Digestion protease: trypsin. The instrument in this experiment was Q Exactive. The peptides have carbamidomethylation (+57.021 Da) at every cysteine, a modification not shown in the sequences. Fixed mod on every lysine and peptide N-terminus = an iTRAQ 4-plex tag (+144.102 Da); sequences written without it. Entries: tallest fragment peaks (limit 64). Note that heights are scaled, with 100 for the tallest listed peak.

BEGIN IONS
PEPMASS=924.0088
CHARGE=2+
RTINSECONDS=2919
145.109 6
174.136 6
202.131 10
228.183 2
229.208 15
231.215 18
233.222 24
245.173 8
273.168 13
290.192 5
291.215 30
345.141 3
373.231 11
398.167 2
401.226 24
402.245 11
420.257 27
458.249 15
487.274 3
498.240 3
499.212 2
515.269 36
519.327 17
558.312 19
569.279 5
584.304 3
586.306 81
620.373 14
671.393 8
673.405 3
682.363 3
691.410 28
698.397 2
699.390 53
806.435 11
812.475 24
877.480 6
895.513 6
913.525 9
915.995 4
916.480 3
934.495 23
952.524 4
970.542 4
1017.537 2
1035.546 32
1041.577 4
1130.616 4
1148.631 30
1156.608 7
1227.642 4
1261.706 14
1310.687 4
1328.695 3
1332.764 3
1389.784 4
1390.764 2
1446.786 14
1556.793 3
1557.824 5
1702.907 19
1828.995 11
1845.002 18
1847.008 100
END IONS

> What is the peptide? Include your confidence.
GAQGGAILTGADATVEK - 99%

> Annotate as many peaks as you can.
tag ion: 145.109
a1: 174.136
b1: 202.131
a2: 245.173
b2: 273.168
y1: 291.215
TGAD internal: 345.141
a3: 373.231
b3: 401.226
y2-H2O: 402.245
y2: 420.257
b4: 458.249
a5: 487.274
b5-NH3: 498.240
b5: 515.269
y3: 519.327
a6: 558.312
b6-NH3: 569.279
b6: 586.306
y4: 620.373
a7: 671.393
y5-H2O: 673.405
b7-NH3: 682.363
y5: 691.410
b7: 699.390
y6: 806.435
b8: 812.475
y7: 877.480
b9-H2O: 895.513
b9: 913.525
y8-H2O: 916.480
y8: 934.495
b10-H2O: 952.524
b10: 970.542
y9-H2O: 1017.537
y9: 1035.546
b11: 1041.577
y10-H2O: 1130.616
y10: 1148.631
b12: 1156.608
b13: 1227.642
y11: 1261.706
b14-H2O: 1310.687
b14: 1328.695
y12: 1332.764
y13: 1389.784
y14: 1446.786
b16: 1556.793
y15-NH3: 1557.824
prec: 1847.008